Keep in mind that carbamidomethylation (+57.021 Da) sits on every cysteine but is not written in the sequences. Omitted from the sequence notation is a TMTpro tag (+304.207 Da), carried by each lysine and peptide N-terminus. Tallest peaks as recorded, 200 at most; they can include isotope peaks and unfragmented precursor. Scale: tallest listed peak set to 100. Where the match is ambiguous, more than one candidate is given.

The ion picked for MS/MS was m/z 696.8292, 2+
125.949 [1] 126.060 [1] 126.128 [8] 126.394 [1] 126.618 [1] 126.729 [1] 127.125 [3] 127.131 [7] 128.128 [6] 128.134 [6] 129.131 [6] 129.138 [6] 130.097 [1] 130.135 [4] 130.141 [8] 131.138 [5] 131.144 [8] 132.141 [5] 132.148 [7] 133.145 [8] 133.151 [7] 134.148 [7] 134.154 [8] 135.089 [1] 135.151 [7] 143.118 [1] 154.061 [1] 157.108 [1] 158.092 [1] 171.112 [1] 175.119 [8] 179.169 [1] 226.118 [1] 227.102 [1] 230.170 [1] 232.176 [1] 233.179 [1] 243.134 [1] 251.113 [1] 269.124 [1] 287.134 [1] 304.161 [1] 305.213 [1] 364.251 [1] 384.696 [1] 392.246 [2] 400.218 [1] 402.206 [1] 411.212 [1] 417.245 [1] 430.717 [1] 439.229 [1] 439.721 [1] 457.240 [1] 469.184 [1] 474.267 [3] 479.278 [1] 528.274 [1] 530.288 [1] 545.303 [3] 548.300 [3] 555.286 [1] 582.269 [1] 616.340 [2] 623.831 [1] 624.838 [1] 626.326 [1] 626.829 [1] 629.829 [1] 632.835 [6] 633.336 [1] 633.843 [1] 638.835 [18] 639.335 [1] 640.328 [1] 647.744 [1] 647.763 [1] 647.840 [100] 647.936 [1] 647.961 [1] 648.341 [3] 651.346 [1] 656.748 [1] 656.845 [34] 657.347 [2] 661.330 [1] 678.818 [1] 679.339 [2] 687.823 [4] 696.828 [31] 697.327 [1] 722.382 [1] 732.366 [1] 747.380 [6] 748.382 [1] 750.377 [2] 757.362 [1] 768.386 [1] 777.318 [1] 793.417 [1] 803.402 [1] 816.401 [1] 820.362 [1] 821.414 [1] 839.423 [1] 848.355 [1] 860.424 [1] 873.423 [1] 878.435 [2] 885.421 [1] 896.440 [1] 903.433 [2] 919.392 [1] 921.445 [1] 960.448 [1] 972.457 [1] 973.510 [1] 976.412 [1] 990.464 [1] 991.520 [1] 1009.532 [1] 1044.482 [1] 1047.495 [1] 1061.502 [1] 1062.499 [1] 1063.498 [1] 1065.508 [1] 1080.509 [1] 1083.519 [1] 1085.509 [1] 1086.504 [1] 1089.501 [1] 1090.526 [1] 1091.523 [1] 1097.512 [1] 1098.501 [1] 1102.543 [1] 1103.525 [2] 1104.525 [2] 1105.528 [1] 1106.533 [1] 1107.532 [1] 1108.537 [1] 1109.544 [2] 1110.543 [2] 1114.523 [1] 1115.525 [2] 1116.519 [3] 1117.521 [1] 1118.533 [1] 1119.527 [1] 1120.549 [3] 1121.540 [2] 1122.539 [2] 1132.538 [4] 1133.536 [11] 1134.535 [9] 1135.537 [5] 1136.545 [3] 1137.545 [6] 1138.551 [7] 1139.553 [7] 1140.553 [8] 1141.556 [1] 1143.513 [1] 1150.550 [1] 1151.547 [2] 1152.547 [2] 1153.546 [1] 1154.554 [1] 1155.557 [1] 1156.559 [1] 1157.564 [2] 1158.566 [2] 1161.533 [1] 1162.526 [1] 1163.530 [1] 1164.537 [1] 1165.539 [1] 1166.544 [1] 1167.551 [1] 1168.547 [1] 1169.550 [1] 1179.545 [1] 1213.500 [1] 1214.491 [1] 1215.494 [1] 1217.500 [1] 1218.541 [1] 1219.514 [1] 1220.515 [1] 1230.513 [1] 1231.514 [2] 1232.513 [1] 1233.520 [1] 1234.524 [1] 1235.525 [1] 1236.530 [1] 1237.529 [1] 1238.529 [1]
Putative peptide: SSS[+79.9663]MAAGLER
Chance of being right: 0.60
Close rivals: SS[+79.9663]SMAAGLER, probability 0.35
Protein: BAR/IMD domain-containing adapter protein 2 (BAIAP2, Q9UQB8)
Protein positions: 364-373
Organism: Homo sapiens
Neutral mass: 1391.644 Da
Interpreted peaks for the leading candidate: 126.128 tag reporter; 127.125 tag reporter; 127.131 tag reporter; 128.128 tag reporter; 128.134 tag reporter; 129.131 tag reporter; 129.138 tag reporter; 130.135 tag reporter; 130.141 tag reporter; 131.138 tag reporter; 131.144 tag reporter; 132.141 tag reporter; 132.148 tag reporter; 133.145 tag reporter; 133.151 tag reporter; 134.148 tag reporter; 134.154 tag reporter; 135.151 tag reporter; 143.118 GL-CO internal; 157.108 y1-H2O; 158.092 y1-NH3; 171.112 GL internal; 175.119 y1; 243.134 LE internal; 287.134 y2-NH3; 304.161 y2; 305.213 whole tag; 364.251 a1; 392.246 b1; 400.218 y3-NH3; 417.245 y3; 457.240 y4-NH3; 474.267 y4; 479.278 b2; 528.274 y5-NH3; 545.303 y5; 548.300 b3-H3PO4; 616.340 y6; 647.840 p-H3PO4++; 648.341 p-H3PO4++ isotope; 679.339 b4-H3PO4; 687.823 p-H2O++; 696.828 p++; 697.327 p++ isotope; 747.380 y7; 748.382 y7 isotope; 750.377 b5-H3PO4; 777.318 b4; 816.401 y8-H3PO4; 820.362 a5; 821.414 b6-H3PO4; 848.355 b5; 878.435 b7-H3PO4; 903.433 y9-H3PO4; 919.392 b6; 976.412 b7; 991.520 b8-H3PO4; 1061.502 a8; 1089.501 b8; 1218.541 b9

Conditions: Species of origin: Homo sapiens. The sample: run type: fraction series; extract: Fe-NTA phosphopeptide enrichment; fraction: 8. Protease: trypsin. The mass spectrometer used was Orbitrap Ascend, with HCD as the fragmentation method.